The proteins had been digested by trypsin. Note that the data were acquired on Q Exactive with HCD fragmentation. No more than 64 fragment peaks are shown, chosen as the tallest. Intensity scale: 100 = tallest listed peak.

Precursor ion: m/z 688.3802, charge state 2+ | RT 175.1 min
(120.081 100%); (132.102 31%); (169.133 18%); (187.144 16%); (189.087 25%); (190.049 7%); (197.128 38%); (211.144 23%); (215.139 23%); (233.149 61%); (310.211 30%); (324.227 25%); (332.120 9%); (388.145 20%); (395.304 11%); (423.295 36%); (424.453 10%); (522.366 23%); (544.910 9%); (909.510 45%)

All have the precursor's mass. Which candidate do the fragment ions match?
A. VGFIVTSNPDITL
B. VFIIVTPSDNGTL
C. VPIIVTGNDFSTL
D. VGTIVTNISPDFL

Result: C, VPIIVTGNDFSTL. b and y ions matched to peaks: 2 for A, 2 for B, 7 for C and 1 for D.

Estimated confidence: strong
Close rivals: VPIIVTGNDFSTI - very weak
Interpreted peaks under the best match: 120.081: imm F, 233.149: y2+, 909.510: b9+, 197.128: b2+, 423.295: b4+, 132.102: y1+, 310.211: b3+, 189.087: int. ST, 324.227: int. PII, 522.366: b5+, 211.144: int. PI, 215.139: y2-H2O+, 388.145: int. TGND, 169.133: a2+, 395.304: a4+